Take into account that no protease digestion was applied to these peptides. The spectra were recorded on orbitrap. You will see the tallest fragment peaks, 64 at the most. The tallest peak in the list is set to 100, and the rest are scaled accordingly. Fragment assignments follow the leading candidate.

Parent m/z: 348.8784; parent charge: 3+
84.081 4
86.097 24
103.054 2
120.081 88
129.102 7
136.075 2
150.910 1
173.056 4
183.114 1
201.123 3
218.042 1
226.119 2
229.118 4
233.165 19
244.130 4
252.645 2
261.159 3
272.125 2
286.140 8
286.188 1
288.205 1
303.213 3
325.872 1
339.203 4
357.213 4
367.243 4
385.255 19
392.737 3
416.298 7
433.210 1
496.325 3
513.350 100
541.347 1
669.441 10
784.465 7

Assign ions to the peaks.
303.21 y2
416.30 y3
513.35 y4
669.44 y6
784.47 y7
392.74 y7^2
261.16 b2
433.21 b4
129.10 y1-18
286.19 y2-17
496.33 y4-17
233.17 a2
173.06 int(DG)
201.12 int(LD-28)
229.12 int(LD)
272.13 int(DGV)
286.14 int(LDG)
367.24 int(PLR)
84.08 immonium K-17
86.10 immonium L/I
120.08 immonium F

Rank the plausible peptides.
FLDGVPLRK - almost certain, 99%

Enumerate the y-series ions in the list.
y2, y3, y4, y6 and y7.

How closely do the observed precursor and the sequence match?
From the calculated m/z, 348.8782, an error of +0.6 ppm follows.

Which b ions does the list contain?
b2 and b4.